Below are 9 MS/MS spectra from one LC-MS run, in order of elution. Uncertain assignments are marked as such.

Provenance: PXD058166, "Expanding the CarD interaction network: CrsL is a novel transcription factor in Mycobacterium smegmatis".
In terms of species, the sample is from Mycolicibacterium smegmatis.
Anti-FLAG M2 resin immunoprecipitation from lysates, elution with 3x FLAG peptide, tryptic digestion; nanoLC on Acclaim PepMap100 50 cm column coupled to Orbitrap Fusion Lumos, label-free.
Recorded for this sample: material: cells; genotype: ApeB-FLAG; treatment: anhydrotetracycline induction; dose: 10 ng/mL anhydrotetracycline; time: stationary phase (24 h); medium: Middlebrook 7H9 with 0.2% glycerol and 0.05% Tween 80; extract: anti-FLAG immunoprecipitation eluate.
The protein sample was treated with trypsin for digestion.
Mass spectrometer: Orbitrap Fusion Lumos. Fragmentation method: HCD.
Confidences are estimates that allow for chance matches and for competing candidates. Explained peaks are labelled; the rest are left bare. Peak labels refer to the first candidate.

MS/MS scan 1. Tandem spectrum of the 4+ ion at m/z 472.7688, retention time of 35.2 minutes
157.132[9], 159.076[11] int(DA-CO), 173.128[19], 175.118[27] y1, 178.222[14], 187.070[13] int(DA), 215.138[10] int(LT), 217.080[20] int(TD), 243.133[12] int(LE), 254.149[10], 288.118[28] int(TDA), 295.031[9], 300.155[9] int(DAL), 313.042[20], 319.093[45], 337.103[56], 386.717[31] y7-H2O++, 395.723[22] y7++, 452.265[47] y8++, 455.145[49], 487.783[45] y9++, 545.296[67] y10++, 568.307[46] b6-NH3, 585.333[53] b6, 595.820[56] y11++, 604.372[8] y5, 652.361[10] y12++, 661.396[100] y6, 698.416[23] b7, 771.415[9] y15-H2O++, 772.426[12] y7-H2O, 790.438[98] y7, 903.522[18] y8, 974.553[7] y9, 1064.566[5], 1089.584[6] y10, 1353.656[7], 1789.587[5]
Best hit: KTVAANLTDALEGSTLKR (confidence 0.99)

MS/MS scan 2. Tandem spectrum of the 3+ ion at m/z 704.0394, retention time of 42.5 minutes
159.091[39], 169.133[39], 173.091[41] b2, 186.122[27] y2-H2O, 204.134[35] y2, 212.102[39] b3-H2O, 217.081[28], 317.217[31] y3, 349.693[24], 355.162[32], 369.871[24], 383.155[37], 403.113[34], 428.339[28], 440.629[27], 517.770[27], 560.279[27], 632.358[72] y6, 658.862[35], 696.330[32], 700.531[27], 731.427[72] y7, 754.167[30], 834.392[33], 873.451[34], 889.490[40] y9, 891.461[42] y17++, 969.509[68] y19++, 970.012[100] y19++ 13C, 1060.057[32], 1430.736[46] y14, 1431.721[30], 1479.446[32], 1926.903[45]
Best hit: ATGVTLHPVSEESAVTDVLGK (confidence 0.90)

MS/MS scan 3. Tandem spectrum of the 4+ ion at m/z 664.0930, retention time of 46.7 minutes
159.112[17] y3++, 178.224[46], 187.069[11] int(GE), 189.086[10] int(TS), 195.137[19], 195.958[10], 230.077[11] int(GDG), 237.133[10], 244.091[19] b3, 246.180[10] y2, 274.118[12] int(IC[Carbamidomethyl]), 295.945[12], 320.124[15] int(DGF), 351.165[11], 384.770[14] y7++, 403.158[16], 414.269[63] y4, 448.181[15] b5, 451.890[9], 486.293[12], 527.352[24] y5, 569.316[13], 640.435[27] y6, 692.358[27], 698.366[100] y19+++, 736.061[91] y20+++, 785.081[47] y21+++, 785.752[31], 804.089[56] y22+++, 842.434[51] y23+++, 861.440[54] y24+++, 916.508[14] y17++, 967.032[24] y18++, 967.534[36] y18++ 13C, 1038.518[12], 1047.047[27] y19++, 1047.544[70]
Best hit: AGDGFIC[Carbamidomethyl]TSGKGEELYAEKLIPAVK (confidence 0.99)

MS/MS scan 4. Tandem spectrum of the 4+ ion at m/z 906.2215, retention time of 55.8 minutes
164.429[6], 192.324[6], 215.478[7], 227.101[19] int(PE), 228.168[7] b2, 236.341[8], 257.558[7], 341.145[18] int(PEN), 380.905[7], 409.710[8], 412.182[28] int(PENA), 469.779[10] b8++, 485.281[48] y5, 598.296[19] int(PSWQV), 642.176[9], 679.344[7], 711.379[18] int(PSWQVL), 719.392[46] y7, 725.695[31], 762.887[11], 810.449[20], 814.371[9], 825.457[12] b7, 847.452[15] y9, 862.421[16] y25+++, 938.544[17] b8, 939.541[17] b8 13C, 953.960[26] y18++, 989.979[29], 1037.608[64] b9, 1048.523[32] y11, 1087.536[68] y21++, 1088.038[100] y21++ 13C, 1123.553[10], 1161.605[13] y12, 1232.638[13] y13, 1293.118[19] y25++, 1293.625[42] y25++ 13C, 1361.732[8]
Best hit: KVPSWQVLVPENAPVAGYYYQAINSGAPHPAAAR (confidence 0.90)

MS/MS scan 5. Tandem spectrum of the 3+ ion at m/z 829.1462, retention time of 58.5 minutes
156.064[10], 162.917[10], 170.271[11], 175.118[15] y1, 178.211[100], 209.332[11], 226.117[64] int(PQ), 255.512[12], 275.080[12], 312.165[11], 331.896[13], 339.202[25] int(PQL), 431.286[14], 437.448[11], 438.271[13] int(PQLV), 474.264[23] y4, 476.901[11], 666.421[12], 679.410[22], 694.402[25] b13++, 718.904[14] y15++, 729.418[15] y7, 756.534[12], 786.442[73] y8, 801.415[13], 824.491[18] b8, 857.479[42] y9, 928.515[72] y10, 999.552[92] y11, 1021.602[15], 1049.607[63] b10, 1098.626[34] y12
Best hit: LRAPVVTSPQPQLVAAAGAALLADR (confidence 0.90)

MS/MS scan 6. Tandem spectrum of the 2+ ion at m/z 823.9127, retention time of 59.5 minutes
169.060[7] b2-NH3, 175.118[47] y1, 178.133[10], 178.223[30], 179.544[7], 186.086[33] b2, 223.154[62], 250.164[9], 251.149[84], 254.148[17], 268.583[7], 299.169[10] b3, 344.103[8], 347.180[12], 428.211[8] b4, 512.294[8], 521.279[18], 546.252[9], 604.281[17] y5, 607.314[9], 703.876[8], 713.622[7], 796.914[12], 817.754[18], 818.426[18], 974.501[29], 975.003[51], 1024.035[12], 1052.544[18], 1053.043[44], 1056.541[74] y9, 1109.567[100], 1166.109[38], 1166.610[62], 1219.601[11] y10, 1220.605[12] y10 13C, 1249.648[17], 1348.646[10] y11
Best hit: ANIEYPLEIAGWDR (confidence 0.90)

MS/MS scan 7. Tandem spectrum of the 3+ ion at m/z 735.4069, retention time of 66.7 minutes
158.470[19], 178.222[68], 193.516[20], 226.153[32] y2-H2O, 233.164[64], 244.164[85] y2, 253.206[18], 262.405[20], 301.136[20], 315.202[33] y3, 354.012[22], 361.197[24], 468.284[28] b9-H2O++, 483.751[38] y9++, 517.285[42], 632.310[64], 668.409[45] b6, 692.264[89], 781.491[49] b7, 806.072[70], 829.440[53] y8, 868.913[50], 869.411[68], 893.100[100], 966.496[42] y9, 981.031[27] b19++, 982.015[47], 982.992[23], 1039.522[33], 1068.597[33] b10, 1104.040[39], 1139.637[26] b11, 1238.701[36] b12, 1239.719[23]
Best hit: RVDLLALATDAVHDAQSIAPK (confidence 0.90)

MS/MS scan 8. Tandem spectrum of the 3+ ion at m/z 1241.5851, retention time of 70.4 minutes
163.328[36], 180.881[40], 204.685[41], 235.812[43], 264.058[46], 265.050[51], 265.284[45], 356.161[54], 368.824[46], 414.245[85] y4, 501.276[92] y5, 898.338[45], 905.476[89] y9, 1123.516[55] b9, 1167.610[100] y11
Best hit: FTDKPYEEIPADSDDFSIADADIVYVSFASPAAR (confidence 0.60) / another sequence or form (confidence 0.40)

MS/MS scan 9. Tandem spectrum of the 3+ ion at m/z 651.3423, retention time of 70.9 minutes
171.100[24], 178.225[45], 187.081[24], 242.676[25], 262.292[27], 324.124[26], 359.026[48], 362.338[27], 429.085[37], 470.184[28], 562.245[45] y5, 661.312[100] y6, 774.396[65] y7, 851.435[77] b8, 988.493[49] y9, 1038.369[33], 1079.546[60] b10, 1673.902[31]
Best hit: GIHPLDAFLDVLVDNGEK (confidence 0.90)